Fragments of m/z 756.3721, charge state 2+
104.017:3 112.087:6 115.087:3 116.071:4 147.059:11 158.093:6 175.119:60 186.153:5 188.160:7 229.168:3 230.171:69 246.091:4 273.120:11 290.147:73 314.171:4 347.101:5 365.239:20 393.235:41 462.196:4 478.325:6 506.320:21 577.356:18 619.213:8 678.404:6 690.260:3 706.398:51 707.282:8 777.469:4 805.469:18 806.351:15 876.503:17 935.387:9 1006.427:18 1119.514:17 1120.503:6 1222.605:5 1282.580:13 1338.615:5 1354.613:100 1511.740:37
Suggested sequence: (tmt)-YLAEVAC(pam)GDDR
Probability correct: 0.99
Elemental formula: C61[13C]4H103N16[15N]O22S
Precursor error: +0.5 ppm
Bond coverage: 9 of 10
Interpreted peaks: 112.087 = imm(R-NH3), 158.093 = y1-NH3, 175.119 = y1, 230.171 = whole tag, 246.091 = internal AC(pam), 273.120 = y2-NH3, 290.147 = y2, 314.171 = internal LAE, 347.101 = internal C(pam)GD, 365.239 = a1, 393.235 = b1, 462.196 = y4, 478.325 = a2, 506.320 = b2, 577.356 = b3, 619.213 = y5-NH3, 678.404 = a4, 690.260 = y6-NH3, 706.398 = b4, 707.282 = y6, 777.469 = a5, 805.469 = b5, 806.351 = y7, 876.503 = b6, 935.387 = y8, 1006.427 = y9, 1119.514 = y10, 1222.605 = b9, 1511.740 = precursor

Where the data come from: The sample was taken from Mus musculus. Recorded for this sample: material: brain myelin; mixed conditions: wild type and FA2H knockout at 6, 13 and 17 months. Peptides were generated by digestion with trypsin. The mass spectrometer used for acquisition was LTQ Orbitrap Velos. Fragment m/z values are singly charged equivalents where a charge could be assigned, and as recorded otherwise.